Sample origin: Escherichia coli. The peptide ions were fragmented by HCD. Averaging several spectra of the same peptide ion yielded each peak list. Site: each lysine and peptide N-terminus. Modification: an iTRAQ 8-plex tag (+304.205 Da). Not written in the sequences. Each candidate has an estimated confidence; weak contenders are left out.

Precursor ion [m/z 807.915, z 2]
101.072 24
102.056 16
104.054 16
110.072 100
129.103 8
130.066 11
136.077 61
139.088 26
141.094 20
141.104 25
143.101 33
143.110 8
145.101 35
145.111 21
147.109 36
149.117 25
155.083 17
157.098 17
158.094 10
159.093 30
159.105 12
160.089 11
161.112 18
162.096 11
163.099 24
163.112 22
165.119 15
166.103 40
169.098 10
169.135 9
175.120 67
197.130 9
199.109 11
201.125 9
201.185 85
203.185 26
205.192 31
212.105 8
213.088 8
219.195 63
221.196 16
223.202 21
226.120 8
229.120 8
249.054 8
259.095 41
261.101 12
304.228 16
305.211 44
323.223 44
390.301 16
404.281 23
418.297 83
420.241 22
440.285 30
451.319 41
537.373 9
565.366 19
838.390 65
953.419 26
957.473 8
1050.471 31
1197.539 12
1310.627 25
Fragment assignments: y1 at 175.120, y6 at 838.390, y7 at 953.419, y8 at 1050.471, y9 at 1197.539, b1 at 418.297, b2 at 565.366, y1-NH3 at 158.094, a1 at 390.301, a2 at 537.373, immonium E at 102.056, immonium Y at 136.077, immonium W at 159.093, tag ion at 305.211
Plausible peptides:
- LFPN[Deamidated]ANWYER: firm
Chemical formula: C69[13C]7H107N18[15N]O20
Calculated monoisotopic mass: 1613.8145 Da
Share of listed intensity explained: 29%
From protein: NADH-quinone oxidoreductase subunit C/D (nuoC, P33599)
Residues whose order the peaks leave open: A5-E9